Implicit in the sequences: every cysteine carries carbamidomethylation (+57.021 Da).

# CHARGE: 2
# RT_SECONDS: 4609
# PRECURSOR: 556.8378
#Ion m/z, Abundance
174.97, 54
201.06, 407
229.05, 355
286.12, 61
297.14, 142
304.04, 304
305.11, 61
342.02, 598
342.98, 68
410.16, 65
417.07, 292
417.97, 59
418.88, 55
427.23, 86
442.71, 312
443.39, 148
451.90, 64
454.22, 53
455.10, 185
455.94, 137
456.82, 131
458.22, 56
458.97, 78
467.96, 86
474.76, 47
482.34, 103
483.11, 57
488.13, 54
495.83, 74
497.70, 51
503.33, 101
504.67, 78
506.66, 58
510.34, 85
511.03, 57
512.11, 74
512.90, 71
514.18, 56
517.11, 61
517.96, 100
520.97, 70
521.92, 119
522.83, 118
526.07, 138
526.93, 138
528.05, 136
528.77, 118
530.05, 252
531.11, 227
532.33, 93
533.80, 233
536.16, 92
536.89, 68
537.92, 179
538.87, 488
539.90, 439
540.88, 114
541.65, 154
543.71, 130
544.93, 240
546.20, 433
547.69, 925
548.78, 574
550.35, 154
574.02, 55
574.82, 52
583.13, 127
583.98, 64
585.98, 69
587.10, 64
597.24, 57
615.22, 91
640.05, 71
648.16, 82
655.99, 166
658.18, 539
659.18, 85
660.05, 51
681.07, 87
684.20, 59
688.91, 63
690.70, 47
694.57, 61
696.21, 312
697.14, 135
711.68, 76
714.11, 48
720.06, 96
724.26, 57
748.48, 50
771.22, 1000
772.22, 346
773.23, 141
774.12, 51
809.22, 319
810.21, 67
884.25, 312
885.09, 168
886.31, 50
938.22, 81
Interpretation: DLILQLIER, 50% or DILLQILER, 50%
The sequence fits with Ile and with Leu.
Assigned peaks, taking the likeliest candidate: y1 (174.97), a2 (201.06), b2 (229.05), y2 (304.04), b3 (342.02), y3 (417.07), y3+i (417.97), y7²⁺ (442.71), b4 (455.10), y4-H2O (512.11), y4 (530.05), precursor-H2O²⁺ (547.69), b5 (583.13), b5+i (583.98), y5 (658.18), y5+i (659.18), b6 (696.21), b6+i (697.14), y6 (771.22), y6+i (772.22), b7 (809.22), b7+i (810.21), y7 (884.25), y7+i (885.09), b8 (938.22)

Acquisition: Proteolytic enzyme: trypsin. Precursors were fragmented using CID. MS2 resolution: low (0.5 m/z tolerance).